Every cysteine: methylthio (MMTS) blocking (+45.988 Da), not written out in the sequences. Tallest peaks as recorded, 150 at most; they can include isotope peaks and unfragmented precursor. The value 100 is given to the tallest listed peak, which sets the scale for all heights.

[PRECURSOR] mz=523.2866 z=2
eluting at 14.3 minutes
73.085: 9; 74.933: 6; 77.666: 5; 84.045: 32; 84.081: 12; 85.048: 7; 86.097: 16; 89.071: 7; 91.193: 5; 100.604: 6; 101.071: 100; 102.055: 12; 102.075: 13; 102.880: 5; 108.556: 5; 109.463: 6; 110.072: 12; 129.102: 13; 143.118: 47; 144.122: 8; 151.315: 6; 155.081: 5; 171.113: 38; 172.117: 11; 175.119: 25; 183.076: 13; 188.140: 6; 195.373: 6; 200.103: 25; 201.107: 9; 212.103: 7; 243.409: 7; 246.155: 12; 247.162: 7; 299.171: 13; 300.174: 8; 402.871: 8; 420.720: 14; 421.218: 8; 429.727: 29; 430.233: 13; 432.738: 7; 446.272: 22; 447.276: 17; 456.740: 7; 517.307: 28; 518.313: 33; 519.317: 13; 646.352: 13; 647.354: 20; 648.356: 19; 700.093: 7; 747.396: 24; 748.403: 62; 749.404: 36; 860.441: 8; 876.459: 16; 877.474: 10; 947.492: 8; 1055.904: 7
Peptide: VAQTEASLAR 99%
Formula: C43H76N14O16; Theoretical neutral mass: 1044.5564 Da; Error: +2.2 ppm; Intensity explained: 44%; Bonds covered: 7 of 9; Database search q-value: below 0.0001; Protein match: Myosin heavy chain, muscle-like (LOC103512418, A0A3Q0IZQ4); Location: 202-211; Species: Diaphorina citri; Order taken from the database: V1-A2, S7-L8
Matched peaks: 175.119 is y1, 246.155 is y2, 446.272 is y4, 517.307 is y5, 646.352 is y6, 747.396 is y7, 171.113 is b2, 299.171 is b3, 143.118 is a2, 84.045 is imm. E-18, 86.097 is imm. L/I, 101.071 is imm. Q, 102.055 is imm. E, 85.048 is imm. E-18 iso1, 102.075 is imm. Q iso1, 144.122 is a2 iso1, 172.117 is b2 iso1

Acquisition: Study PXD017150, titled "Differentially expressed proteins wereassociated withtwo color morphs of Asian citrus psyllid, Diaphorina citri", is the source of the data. The sample was taken from Diaphorina citri. Proteolytic enzyme: trypsin. Source instrument: Q Exactive.